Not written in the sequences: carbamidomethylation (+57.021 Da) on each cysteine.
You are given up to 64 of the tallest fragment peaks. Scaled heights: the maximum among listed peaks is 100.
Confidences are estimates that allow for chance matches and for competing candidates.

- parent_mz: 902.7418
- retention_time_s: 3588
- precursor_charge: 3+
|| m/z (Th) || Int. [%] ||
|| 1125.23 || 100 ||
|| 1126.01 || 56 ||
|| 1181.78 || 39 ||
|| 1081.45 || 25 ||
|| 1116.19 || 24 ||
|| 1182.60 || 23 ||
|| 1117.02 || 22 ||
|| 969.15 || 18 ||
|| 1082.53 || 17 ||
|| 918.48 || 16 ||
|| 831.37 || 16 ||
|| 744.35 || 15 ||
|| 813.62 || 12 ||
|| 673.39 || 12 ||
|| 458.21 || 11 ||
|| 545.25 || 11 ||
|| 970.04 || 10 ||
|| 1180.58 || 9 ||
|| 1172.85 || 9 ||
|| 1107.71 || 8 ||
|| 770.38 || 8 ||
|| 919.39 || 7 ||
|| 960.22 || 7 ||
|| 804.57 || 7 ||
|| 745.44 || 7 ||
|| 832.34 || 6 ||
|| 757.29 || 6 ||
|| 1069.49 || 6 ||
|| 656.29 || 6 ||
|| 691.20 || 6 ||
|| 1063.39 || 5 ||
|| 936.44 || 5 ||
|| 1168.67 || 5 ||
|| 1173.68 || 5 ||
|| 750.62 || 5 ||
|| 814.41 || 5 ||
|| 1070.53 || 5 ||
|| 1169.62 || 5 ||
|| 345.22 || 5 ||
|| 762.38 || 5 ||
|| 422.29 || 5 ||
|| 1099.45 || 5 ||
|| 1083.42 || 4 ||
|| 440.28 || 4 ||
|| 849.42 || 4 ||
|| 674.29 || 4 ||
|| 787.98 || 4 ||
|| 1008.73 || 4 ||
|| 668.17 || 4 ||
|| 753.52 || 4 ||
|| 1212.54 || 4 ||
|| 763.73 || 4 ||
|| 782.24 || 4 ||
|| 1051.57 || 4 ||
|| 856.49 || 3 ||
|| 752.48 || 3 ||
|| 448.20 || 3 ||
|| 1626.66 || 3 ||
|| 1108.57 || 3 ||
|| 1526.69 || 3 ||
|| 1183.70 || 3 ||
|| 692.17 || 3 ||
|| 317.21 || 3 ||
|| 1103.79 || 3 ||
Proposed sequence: unidentified
Observed mass: 2705.204 Da

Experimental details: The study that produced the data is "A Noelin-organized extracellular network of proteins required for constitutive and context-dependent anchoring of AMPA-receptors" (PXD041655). The study covers Mus musculus and Rattus norvegicus. Conditions of this sample: method: Orbitrap Elite, nanoLC-MS/MS, CID top-10, positive; genotype: wild type; treatment: affinity purification with anti-His-tag antibody. Proteins were digested with trypsin. Frag. method: CID. Fragments were measured at unit resolution, so match them within 0.5 m/z.